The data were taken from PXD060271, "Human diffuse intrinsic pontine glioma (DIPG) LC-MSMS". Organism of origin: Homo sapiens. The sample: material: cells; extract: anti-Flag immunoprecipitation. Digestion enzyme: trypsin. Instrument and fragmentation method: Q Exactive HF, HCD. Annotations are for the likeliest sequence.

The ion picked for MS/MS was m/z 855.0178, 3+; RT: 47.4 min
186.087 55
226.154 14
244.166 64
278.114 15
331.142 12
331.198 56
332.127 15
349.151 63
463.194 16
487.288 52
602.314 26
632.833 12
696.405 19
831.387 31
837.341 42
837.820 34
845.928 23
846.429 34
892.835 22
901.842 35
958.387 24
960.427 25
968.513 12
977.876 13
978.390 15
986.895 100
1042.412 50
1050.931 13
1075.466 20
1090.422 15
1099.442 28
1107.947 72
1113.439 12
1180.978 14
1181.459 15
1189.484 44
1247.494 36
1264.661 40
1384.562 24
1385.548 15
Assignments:
244.17  y2 +PK
331.20  y3 +S
487.29  y5 +GV
602.31  y6 +D
831.39  y9 +GGD
960.43  y10 +E
1247.49  y13 +GDD
1384.56  y14 +H
901.84  y17^2 +EC[+71.0371]D
958.39  y18^2 +L
986.90  y19^2 +G
1050.93  y20^2 +Q
1107.95  y21^2 +N
1189.48  y22^2 +Y
186.09  b2 +NA
349.15  b3 +Y
463.19  b4 +N
226.15  y2-18
892.84  y17-18^2
978.39  y19-17^2
1042.41  y20-17^2
1099.44  y21-17^2
331.14  b3-18
332.13  b3-17
278.11  internal-YN
Likeliest peptide: NAYNQGLEC[+71.0371]DHGDDEGGDDGVSPK (70%)